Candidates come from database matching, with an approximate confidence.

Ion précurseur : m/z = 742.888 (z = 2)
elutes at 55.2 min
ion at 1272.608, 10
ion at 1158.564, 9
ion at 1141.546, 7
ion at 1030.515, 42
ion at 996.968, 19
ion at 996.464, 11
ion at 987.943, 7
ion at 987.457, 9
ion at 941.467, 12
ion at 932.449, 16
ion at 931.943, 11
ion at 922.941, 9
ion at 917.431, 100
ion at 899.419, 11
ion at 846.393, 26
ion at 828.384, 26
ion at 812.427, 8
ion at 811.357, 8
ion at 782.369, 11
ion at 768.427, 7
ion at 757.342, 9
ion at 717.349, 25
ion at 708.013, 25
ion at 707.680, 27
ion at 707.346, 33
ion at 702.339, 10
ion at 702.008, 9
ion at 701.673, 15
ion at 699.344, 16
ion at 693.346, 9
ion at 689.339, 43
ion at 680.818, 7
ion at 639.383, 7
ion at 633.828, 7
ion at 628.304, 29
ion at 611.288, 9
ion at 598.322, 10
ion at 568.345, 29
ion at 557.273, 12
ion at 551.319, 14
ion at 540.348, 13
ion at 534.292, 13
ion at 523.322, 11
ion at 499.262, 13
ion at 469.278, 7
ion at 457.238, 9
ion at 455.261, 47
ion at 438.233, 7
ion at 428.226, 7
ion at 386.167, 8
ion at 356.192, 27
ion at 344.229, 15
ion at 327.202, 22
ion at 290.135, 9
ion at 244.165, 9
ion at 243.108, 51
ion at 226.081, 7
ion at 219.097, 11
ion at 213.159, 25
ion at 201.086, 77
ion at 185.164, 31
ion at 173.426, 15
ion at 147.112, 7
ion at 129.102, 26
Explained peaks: y2 219.097 | y3 290.135 | y8 717.349 | y9 846.393 | y10 917.431 | y11 1030.515 | y12 1158.564 | y13 1272.608 | y14++ 693.346 | b2 213.159 | b3 327.202 | b4 455.261 | b5 568.345 | b6 639.383 | b7 768.427 | b10++ 534.292 | b12++ 598.322 | y2-H2O 201.086 | y8-H2O 699.344 | y9-H2O 828.384 | y10-H2O 899.419 | y12-NH3 1141.546 | y13-NH3++ 628.304 | b4-NH3 438.233 | b5-NH3 551.319 | a2 185.164 | a5 540.348 | NQ internal 243.108 | LNQ internal 356.192 | LNQI internal 469.278
Candidate peptides:
* VLNQIAEKNGGAAEA, probability 99%
Share of listed intensity explained: 61%; Backbone bonds with an ion: 10 of 14; Precursor neutral mass: 1483.761 Da; Residues the ladder does not order: K8-G10, G11-A12, E14-A15

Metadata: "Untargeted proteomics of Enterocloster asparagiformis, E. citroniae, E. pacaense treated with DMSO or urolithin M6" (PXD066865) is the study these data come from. Sample conditions: material: cell lysate; treatment: vehicle (DMSO); time: 4 h. Protease used: trypsin. MS instrument: Orbitrap Fusion.